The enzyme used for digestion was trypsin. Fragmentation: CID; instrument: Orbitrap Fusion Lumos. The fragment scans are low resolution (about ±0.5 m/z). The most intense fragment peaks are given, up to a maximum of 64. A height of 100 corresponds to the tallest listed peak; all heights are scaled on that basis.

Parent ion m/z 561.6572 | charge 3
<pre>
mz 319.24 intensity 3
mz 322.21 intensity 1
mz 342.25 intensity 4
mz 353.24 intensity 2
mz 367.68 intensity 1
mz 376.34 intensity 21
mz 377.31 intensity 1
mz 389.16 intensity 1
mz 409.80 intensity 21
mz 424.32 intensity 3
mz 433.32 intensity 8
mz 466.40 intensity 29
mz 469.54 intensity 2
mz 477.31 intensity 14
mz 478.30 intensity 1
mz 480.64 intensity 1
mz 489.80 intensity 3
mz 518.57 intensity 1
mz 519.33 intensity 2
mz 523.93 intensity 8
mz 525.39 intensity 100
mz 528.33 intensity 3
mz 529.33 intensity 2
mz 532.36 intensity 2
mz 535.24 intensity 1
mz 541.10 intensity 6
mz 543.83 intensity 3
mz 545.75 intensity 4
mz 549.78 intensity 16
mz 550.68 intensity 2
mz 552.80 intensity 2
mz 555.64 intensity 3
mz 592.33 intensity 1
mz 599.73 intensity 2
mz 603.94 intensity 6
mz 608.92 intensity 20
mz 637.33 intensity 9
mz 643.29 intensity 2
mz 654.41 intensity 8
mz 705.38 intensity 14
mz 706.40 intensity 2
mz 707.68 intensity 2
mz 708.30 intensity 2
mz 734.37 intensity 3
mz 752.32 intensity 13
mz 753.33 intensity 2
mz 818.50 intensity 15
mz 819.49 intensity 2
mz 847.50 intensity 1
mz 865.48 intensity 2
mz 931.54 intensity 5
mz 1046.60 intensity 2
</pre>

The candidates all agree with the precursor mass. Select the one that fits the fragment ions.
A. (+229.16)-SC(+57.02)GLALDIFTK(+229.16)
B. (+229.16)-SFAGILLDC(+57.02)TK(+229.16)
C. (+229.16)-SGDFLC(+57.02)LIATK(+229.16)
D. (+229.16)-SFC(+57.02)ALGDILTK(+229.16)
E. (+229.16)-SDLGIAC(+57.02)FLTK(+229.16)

B. Matches among the b and y ions: 4 for A, 14 for B, 3 for C, 5 for D and 4 for E.

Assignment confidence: confident, 99%
Labelled peaks:
| m/z | ion |
|---|---|
| 376.34 | y1 |
| 477.31 | y2 |
| 637.33 | y3 |
| 319.24 | y3(2+) |
| 752.32 | y4 |
| 865.48 | y5 |
| 433.32 | y5(2+) |
| 489.80 | y6(2+) |
| 705.38 | b5 |
| 818.50 | b6 |
| 409.80 | b6(2+) |
| 931.54 | b7 |
| 466.40 | b7(2+) |
| 1046.60 | b8 |
| 523.93 | b8(2+) |
| 603.94 | b9(2+) |
| 654.41 | b10(2+) |
| 734.37 | y4-H2O |
| 424.32 | y5-H2O(2+) |
| 555.64 | prec-H2O(3+) |
| 377.31 | y1 M+1 |
| 478.30 | y2 M+1 |
| 706.40 | b5 M+1 |
| 753.33 | y4 M+1 |
| 819.49 | b6 M+1 |